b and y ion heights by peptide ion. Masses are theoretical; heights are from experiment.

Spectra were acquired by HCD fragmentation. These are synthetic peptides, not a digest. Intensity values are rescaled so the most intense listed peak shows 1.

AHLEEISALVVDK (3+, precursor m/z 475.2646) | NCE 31
147.113 (rel. 0.15) y1,
181.108 (rel. 0.03) y3^2,
209.103 (rel. 0.32) b2,
226.119 (rel. 0.02) b4^2,
230.642 (rel. 0.01) y4^2,
262.140 (rel. 0.45) y2,
287.184 (rel. 0.05) y5^2,
290.640 (rel. 0.02) b5^2,
322.187 (rel. 0.22) b3,
361.208 (rel. 0.52) y3,
366.219 (rel. 0.02) y7^2,
390.698 (rel. 0.06) b7^2,
451.230 (rel. 0.24) b4,
460.277 (rel. 0.58) y4,
573.361 (rel. 0.53) y5,
580.273 (rel. 1.00) b5,
644.398 (rel. 0.32) y6,
693.357 (rel. 0.27) b6,
731.430 (rel. 0.47) y7,
780.389 (rel. 0.08) b7,
844.514 (rel. 0.01) y8,
851.426 (rel. 0.11) b8,
964.510 (rel. 0.03) b9

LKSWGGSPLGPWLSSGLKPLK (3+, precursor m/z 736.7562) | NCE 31
147.113 (rel. 0.20) y1,
242.186 (rel. 0.49) b2,
260.197 (rel. 0.08) y2,
328.229 (rel. 0.04) y6^2,
329.218 (rel. 0.17) b3,
357.250 (rel. 0.66) y3,
371.745 (rel. 0.05) y7^2,
407.216 (rel. 0.03) b8^2,
415.261 (rel. 0.13) y8^2,
471.803 (rel. 0.08) y9^2,
485.345 (rel. 0.12) y4,
492.269 (rel. 0.03) b10^2,
515.298 (rel. 0.06) b4,
540.795 (rel. 0.09) b11^2,
564.842 (rel. 0.02) y10^2,
572.319 (rel. 0.02) b5,
598.429 (rel. 0.04) y5,
613.369 (rel. 0.34) y11^2,
629.341 (rel. 0.03) b6,
633.835 (rel. 0.12) b12^2,
641.880 (rel. 0.28) y12^2,
655.450 (rel. 0.18) y6,
716.373 (rel. 0.21) b7,
742.482 (rel. 0.34) y7,
746.948 (rel. 0.34) y14^2,
790.464 (rel. 0.07) y15^2,
805.920 (rel. 0.02) b16^2,
813.425 (rel. 0.04) b8,
818.975 (rel. 0.06) y16^2,
829.514 (rel. 1.00) y8,
847.485 (rel. 0.27) y17^2,
926.509 (rel. 0.24) b9,
940.525 (rel. 0.11) y18^2,
942.598 (rel. 0.36) y9,
975.036 (rel. 0.12) b19^2,
983.531 (rel. 0.31) b10,
984.041 (rel. 0.35) y19^2,
1080.584 (rel. 0.02) b11,
1128.678 (rel. 0.12) y10,
1225.730 (rel. 0.14) y11,
1266.663 (rel. 0.11) b12,
1282.752 (rel. 0.16) y12,
1395.836 (rel. 0.02) y13,
1492.889 (rel. 0.08) y14,
1610.833 (rel. 0.02) b16,
1723.917 (rel. 0.02) b17

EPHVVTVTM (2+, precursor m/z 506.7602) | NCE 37
150.058 (rel. 1.00) y1,
251.106 (rel. 0.64) y2,
364.162 (rel. 0.26) b3,
463.230 (rel. 0.20) b4,
562.298 (rel. 0.11) b5,
663.346 (rel. 0.15) b6,
762.414 (rel. 0.03) b7

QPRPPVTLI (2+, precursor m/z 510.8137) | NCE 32
132.102 (rel. 0.56) y1,
245.186 (rel. 0.57) y2,
382.220 (rel. 0.08) b3,
388.724 (rel. 0.07) b7^2,
445.266 (rel. 0.16) b8^2,
675.394 (rel. 0.24) b6,
776.441 (rel. 1.00) b7,
889.525 (rel. 0.30) b8,
892.561 (rel. 0.06) y8

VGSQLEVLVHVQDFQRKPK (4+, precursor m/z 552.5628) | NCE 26
147.113 (rel. 0.12) y1,
157.097 (rel. 0.16) b2,
372.188 (rel. 0.06) b4,
402.248 (rel. 0.11) y6^2,
428.239 (rel. 0.05) y10^3,
485.272 (rel. 0.06) b5,
531.979 (rel. 0.11) y13^3,
573.325 (rel. 0.08) y9^2,
574.993 (rel. 0.13) y14^3,
612.688 (rel. 0.48) y15^3,
614.314 (rel. 0.12) b6,
641.854 (rel. 0.26) y10^2,
655.362 (rel. 0.12) b17^3,
655.374 (rel. 0.12) y16^3,
684.385 (rel. 0.35) y17^3,
691.389 (rel. 0.21) y11^2,
703.392 (rel. 1.00) y18^3,
713.383 (rel. 0.05) b7,
747.931 (rel. 0.17) y12^2,
797.465 (rel. 0.16) y13^2,
861.986 (rel. 0.25) y14^2,
918.528 (rel. 0.28) y15^2

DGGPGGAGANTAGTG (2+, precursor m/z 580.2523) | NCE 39
173.056 (rel. 0.67) b2,
177.087 (rel. 1.00) y2,
230.077 (rel. 0.27) b3,
234.108 (rel. 0.18) y3,
305.146 (rel. 0.10) y4,
327.130 (rel. 0.30) b4,
384.151 (rel. 0.23) b5,
441.173 (rel. 0.09) b6,
512.210 (rel. 0.27) b7,
569.231 (rel. 0.11) b8,
640.269 (rel. 0.15) b9,
855.359 (rel. 0.09) b11

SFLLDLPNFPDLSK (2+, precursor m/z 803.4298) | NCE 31
147.113 (rel. 0.02) y1,
234.145 (rel. 0.06) y2,
235.108 (rel. 0.58) b2,
347.229 (rel. 0.04) y3,
348.192 (rel. 0.41) b3,
459.240 (rel. 0.04) y8^2,
461.276 (rel. 0.05) b4,
462.256 (rel. 0.02) y4,
515.782 (rel. 0.02) y9^2,
559.309 (rel. 0.40) y5,
576.303 (rel. 0.13) b5,
689.387 (rel. 0.04) b6,
706.377 (rel. 0.12) y6,
820.420 (rel. 0.05) y7,
917.473 (rel. 1.00) y8,
1030.557 (rel. 0.22) y9,
1047.551 (rel. 0.01) b9,
1145.584 (rel. 0.36) y10,
1258.668 (rel. 0.18) y11,
1371.752 (rel. 0.04) y12

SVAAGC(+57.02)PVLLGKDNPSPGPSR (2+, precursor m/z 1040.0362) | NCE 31
175.119 (rel. 0.05) y1,
187.108 (rel. 0.22) b2,
258.145 (rel. 0.43) b3,
329.182 (rel. 0.23) b4,
359.204 (rel. 0.07) y3,
386.203 (rel. 0.14) b5,
416.225 (rel. 0.04) y4,
513.278 (rel. 0.48) y5,
546.234 (rel. 0.23) b6,
600.310 (rel. 0.06) y6,
612.820 (rel. 0.03) y12^2,
643.287 (rel. 0.04) b7,
669.362 (rel. 0.12) y13^2,
697.363 (rel. 0.39) y7,
718.896 (rel. 0.02) y14^2,
742.355 (rel. 0.09) b8,
767.423 (rel. 0.72) y15^2,
811.406 (rel. 0.67) y8,
847.438 (rel. 0.18) y16^2,
855.439 (rel. 0.10) b9,
875.949 (rel. 0.24) y17^2,
911.467 (rel. 0.31) y18^2,
926.433 (rel. 0.25) y9,
946.986 (rel. 0.33) y19^2,
968.523 (rel. 0.05) b10,
1025.545 (rel. 0.03) b11,
1054.528 (rel. 0.16) y10,
1111.549 (rel. 1.00) y11,
1224.633 (rel. 0.47) y12,
1268.667 (rel. 0.11) b13,
1337.717 (rel. 0.37) y13,
1382.710 (rel. 0.06) b14,
1436.786 (rel. 0.07) y14,
1533.838 (rel. 0.87) y15,
1566.794 (rel. 0.02) b16,
1693.869 (rel. 0.04) y16,
1750.891 (rel. 0.11) y17

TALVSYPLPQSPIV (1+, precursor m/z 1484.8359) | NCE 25
328.223 (rel. 0.05) y3,
385.245 (rel. 0.03) b4,
415.255 (rel. 0.06) y4,
472.277 (rel. 0.02) b5,
635.340 (rel. 0.07) b6,
640.366 (rel. 1.00) y6,
845.477 (rel. 0.09) b8,
850.503 (rel. 0.92) y8,
1013.567 (rel. 0.17) y9,
1070.588 (rel. 0.05) b10,
1100.599 (rel. 0.14) y10,
1157.620 (rel. 0.15) b11,
1199.667 (rel. 0.02) y11,
1367.757 (rel. 0.03) b13

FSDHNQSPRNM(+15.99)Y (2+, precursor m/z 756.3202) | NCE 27
235.108 (rel. 0.05) b2,
329.117 (rel. 0.04) y2,
350.135 (rel. 0.03) b3,
443.159 (rel. 0.05) y3,
487.194 (rel. 0.45) b4,
535.244 (rel. 0.03) b9^2,
581.757 (rel. 1.00) y9^2,
592.266 (rel. 0.08) b10^2,
599.261 (rel. 0.10) y4,
601.237 (rel. 0.45) b5,
639.270 (rel. 0.51) y10^2,
665.783 (rel. 0.33) b11^2,
682.786 (rel. 0.37) y11^2,
696.313 (rel. 0.89) y5,
729.295 (rel. 0.51) b6,
783.345 (rel. 0.89) y6,
816.327 (rel. 0.48) b7,
911.404 (rel. 0.59) y7,
1025.447 (rel. 0.98) y8,
1069.481 (rel. 0.08) b9,
1162.506 (rel. 0.08) y9,
1277.533 (rel. 0.07) y10

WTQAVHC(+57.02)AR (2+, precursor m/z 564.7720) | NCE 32
175.119 (rel. 0.35) y1,
246.156 (rel. 0.09) y2,
272.126 (rel. 0.10) y4^2,
288.134 (rel. 0.14) b2,
321.661 (rel. 0.03) y5^2,
357.179 (rel. 0.04) y6^2,
406.187 (rel. 0.31) y3,
416.193 (rel. 0.08) b3,
421.208 (rel. 0.15) y7^2,
471.732 (rel. 0.43) y8^2,
487.230 (rel. 0.09) b4,
543.246 (rel. 0.74) y4,
642.314 (rel. 0.49) y5,
713.351 (rel. 0.88) y6,
723.357 (rel. 0.03) b6,
841.410 (rel. 1.00) y7,
942.457 (rel. 0.43) y8